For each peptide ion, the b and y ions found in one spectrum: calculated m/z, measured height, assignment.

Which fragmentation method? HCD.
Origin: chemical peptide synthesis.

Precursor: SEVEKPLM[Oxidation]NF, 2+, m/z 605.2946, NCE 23
<pre>
166.086 -> 7 y1+
217.082 -> 100 b2+
280.129 -> 30 y2+
316.150 -> 31 b3+
427.165 -> 11 y3+
445.193 -> 26 b4+
465.734 -> 8 b8++
497.257 -> 36 y8++
522.755 -> 14 b9++
561.779 -> 2 y9++
573.288 -> 24 b5+
637.301 -> 34 y5+
765.396 -> 36 y6+
783.425 -> 10 b7+
894.439 -> 60 y7+
930.460 -> 38 b8+
993.507 -> 76 y8+
1044.503 -> 8 b9+
</pre>

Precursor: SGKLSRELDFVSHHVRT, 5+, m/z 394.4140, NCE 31
<pre>
145.061 -> 3 b2+
246.133 -> 2 y6+++
253.477 -> 2 b7+++
256.651 -> 14 y4++
273.156 -> 5 b3+
276.167 -> 10 y2+
279.156 -> 1 y7+++
315.190 -> 6 b6++
325.180 -> 45 y5++
328.179 -> 2 y8+++
329.514 -> 3 b9+++
368.696 -> 99 y6++
375.235 -> 28 y3+
379.711 -> 20 b7++
386.240 -> 9 b4+
418.230 -> 37 y7++
436.253 -> 14 b8++
473.272 -> 1 b5+
491.764 -> 12 y8++
493.767 -> 79 b9++
512.294 -> 100 y4+
528.274 -> 2 y13+++
549.278 -> 2 y9++
565.969 -> 6 y14+++
567.301 -> 9 b10++
629.373 -> 1 b6+
649.353 -> 7 y5+
736.385 -> 11 y6+
758.416 -> 4 b7+
835.453 -> 1 y7+
871.500 -> 1 b8+
986.527 -> 10 b9+
</pre>

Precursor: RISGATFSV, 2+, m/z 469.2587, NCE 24
<pre>
118.086 -> 23 y1+
205.118 -> 62 y2+
270.192 -> 1 b2+
293.669 -> 1 b6++
352.187 -> 6 y3+
357.224 -> 1 b3+
367.203 -> 5 b7++
410.719 -> 19 b8++
414.246 -> 1 b4+
453.234 -> 1 y4+
485.283 -> 12 b5+
586.331 -> 44 b6+
733.399 -> 100 b7+
820.431 -> 48 b8+
</pre>

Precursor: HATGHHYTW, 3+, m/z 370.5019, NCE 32
<pre>
205.097 -> 19 y1+
209.103 -> 42 b2+
252.619 -> 2 b5++
306.145 -> 5 y2+
310.151 -> 6 b3+
321.149 -> 47 b6++
367.172 -> 19 b4+
402.680 -> 5 b7++
504.231 -> 100 b5+
641.290 -> 10 b6+
</pre>

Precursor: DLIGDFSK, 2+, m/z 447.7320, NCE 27
<pre>
147.113 -> 3 y1+
229.118 -> 44 b2+
234.145 -> 11 y2+
333.676 -> 6 y6++
342.202 -> 2 b3+
381.213 -> 14 y3+
390.219 -> 1 y7++
399.224 -> 1 b4+
496.240 -> 5 y4+
553.262 -> 85 y5+
666.346 -> 100 y6+
779.430 -> 1 y7+
</pre>

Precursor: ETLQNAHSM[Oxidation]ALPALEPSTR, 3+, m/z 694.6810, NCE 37
<pre>
175.119 -> 10 y1+
230.629 -> 1 y4++
231.098 -> 38 b2+
276.167 -> 2 y2+
344.182 -> 4 b3+
363.199 -> 2 y3+
435.738 -> 7 y8++
441.209 -> 3 b8++
460.251 -> 63 y4+
472.240 -> 1 b4+
514.727 -> 3 b9++
550.245 -> 2 b10++
589.294 -> 12 y5+
657.320 -> 1 b6+
702.378 -> 20 y6+
713.361 -> 3 y13++
773.415 -> 19 y7+
794.379 -> 3 b7+
870.468 -> 100 y8+
881.411 -> 3 b8+
954.462 -> 1 b18++
983.552 -> 4 y9+
1028.447 -> 3 b9+
1099.484 -> 8 b10+
1201.625 -> 1 y11+
1212.568 -> 2 b11+
1288.657 -> 2 y12+
</pre>

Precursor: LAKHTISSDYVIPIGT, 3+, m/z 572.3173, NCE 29
<pre>
120.066 -> 31 y1+
177.087 -> 40 y2+
185.128 -> 6 b2+
276.169 -> 2 b5++
290.171 -> 2 y3+
332.711 -> 3 b6++
376.227 -> 3 b7++
387.224 -> 45 y4+
419.743 -> 3 b8++
477.256 -> 20 b9++
500.308 -> 2 y5+
551.330 -> 7 b5+
558.788 -> 61 b10++
608.322 -> 100 b11++
664.414 -> 6 b6+
664.864 -> 53 b12++
713.390 -> 24 b13++
751.446 -> 2 b7+
769.932 -> 4 b14++
798.443 -> 2 b15++
953.505 -> 11 b9+
1116.568 -> 15 b10+
1215.637 -> 32 b11+
1328.721 -> 17 b12+
</pre>

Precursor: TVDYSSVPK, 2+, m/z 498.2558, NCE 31
<pre>
147.113 -> 24 y1+
201.123 -> 52 b2+
244.166 -> 78 y2+
316.150 -> 9 b3+
343.234 -> 4 y3+
517.298 -> 7 y5+
680.361 -> 17 y6+
795.388 -> 100 y7+
894.457 -> 6 y8+
</pre>

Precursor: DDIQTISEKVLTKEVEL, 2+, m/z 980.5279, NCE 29
<pre>
132.102 -> 28 y1+
231.061 -> 32 b2+
344.145 -> 71 b3+
472.204 -> 33 b4+
573.251 -> 82 b5+
617.350 -> 34 y5+
686.336 -> 36 b6+
718.398 -> 36 y6+
800.925 -> 100 b14++
808.959 -> 41 y14++
850.459 -> 58 b15++
865.501 -> 29 y15++
914.981 -> 80 b16++
923.014 -> 26 y16++
1274.720 -> 60 y11+
</pre>

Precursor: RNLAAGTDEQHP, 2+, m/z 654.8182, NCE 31
<pre>
116.071 -> 7 y1+
253.130 -> 18 y2+
381.188 -> 3 y3+
384.235 -> 2 b3+
400.206 -> 1 b8++
455.272 -> 5 b4+
464.728 -> 4 b9++
510.231 -> 3 y4+
526.310 -> 7 b5+
528.757 -> 3 b10++
597.286 -> 54 b11++
684.379 -> 5 b7+
799.406 -> 23 b8+
854.364 -> 1 y8+
928.448 -> 29 b9+
1056.507 -> 100 b10+
1193.566 -> 7 b11+
</pre>

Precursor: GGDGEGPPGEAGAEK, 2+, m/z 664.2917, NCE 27
<pre>
115.050 -> 3 b2+
147.113 -> 4 y1+
230.077 -> 10 b3+
276.155 -> 3 y2+
287.099 -> 14 b4+
404.214 -> 9 y4+
416.141 -> 30 b5+
428.214 -> 18 y9++
456.725 -> 11 y10++
473.163 -> 23 b6+
475.251 -> 9 y5+
521.246 -> 2 y11++
549.757 -> 7 y12++
570.215 -> 4 b7+
604.294 -> 2 y6+
607.270 -> 6 y13++
635.781 -> 2 y14++
661.315 -> 7 y7+
758.368 -> 24 y8+
853.332 -> 4 b10+
855.421 -> 82 y9+
912.442 -> 100 y10+
924.369 -> 3 b11+
1041.485 -> 6 y11+
1098.506 -> 5 y12+
1181.471 -> 3 b14+
</pre>

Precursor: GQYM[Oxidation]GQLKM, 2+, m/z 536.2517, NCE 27
<pre>
150.058 -> 23 y1+
186.087 -> 65 b2+
278.153 -> 38 y2+
349.151 -> 13 b3+
391.237 -> 11 y3+
443.712 -> 36 y7++
461.726 -> 3 b8++
496.186 -> 11 b4+
507.741 -> 3 y8++
553.208 -> 2 b5+
576.317 -> 30 y5+
681.266 -> 7 b6+
723.353 -> 31 y6+
794.350 -> 22 b7+
886.416 -> 100 y7+
922.445 -> 3 b8+
</pre>

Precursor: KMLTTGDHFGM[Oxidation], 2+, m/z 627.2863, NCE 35
<pre>
166.053 -> 100 y1+
223.075 -> 97 y2+
260.143 -> 59 b2+
370.143 -> 51 y3+
373.227 -> 52 b3+
442.718 -> 84 b8++
474.274 -> 11 b4+
507.202 -> 56 y4+
516.253 -> 15 b9++
544.763 -> 23 b10++
575.322 -> 5 b5+
622.229 -> 11 y5+
679.250 -> 39 y6+
747.371 -> 50 b7+
780.298 -> 52 y7+
881.346 -> 74 y8+
884.429 -> 52 b8+
994.430 -> 69 y9+
1031.498 -> 9 b9+
1088.519 -> 4 b10+
1125.470 -> 34 y10+
</pre>

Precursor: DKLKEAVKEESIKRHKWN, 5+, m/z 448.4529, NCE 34
<pre>
133.061 -> 100 y1+
243.158 -> 10 b4++
244.129 -> 70 b2+
304.855 -> 2 b8+++
307.679 -> 41 b5++
319.140 -> 29 y2+
327.863 -> 2 y7+++
343.198 -> 14 b6++
347.869 -> 9 b9+++
356.874 -> 20 y8+++
357.213 -> 70 b3+
390.884 -> 5 b10+++
392.732 -> 10 b7++
399.888 -> 6 y9+++
419.894 -> 2 b11+++
434.749 -> 50 y6++
442.902 -> 4 y10+++
447.235 -> 11 y3+
456.779 -> 6 b8++
485.308 -> 14 b4+
485.600 -> 50 y11+++
491.291 -> 27 y7++
500.287 -> 10 b13+++
518.623 -> 24 y12+++
521.301 -> 13 b9++
534.807 -> 60 y8++
542.302 -> 51 y13+++
585.316 -> 38 y14+++
598.007 -> 5 b15+++
599.328 -> 34 y9++
614.351 -> 8 b5+
628.015 -> 20 y15+++
640.706 -> 5 b16+++
663.849 -> 54 y10++
685.388 -> 9 b6+
727.897 -> 43 y11++
740.395 -> 5 y5+
777.431 -> 5 y12++
784.456 -> 8 b7+
812.950 -> 5 y13++
868.490 -> 6 y6+
877.471 -> 4 y14++
</pre>